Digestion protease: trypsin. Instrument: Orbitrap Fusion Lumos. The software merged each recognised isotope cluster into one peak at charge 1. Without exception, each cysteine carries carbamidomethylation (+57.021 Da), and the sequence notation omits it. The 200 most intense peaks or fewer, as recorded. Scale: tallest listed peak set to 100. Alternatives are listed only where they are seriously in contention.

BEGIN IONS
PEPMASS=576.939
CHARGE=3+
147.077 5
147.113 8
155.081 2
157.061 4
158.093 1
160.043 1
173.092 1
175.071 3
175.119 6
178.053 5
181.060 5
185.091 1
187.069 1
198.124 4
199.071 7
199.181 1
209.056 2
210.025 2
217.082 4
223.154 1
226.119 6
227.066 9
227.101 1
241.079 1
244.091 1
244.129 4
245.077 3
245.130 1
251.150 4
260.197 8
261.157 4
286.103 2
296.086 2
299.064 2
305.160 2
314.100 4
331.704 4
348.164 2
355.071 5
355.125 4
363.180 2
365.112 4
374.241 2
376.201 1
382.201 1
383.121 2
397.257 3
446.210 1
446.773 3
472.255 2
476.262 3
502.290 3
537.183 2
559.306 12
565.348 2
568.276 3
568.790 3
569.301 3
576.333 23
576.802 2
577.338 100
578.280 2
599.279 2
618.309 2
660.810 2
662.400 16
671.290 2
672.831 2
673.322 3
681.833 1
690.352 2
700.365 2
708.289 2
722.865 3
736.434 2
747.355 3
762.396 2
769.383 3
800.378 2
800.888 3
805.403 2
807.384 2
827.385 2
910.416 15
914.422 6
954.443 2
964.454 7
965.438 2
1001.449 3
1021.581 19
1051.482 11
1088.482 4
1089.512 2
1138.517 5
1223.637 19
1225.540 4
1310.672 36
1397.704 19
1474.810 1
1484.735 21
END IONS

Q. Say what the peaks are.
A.
m/z 1310.672: y11
m/z 1484.735: y13
m/z 1223.637: y10
m/z 1021.581: y8
m/z 1397.704: y12
m/z 227.066: b2-18
m/z 147.113: y1
m/z 260.197: y2
m/z 314.100: b3-18
m/z 217.082: a2
m/z 397.257: y3
m/z 245.077: b2
m/z 446.773: y7(2+)
m/z 502.290: y8-18(2+)
m/z 736.434: y6
m/z 690.352: y12-18(2+)
m/z 800.378: y14(2+)

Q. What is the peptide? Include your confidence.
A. EDSSSSDERPIEHLK, probability 99%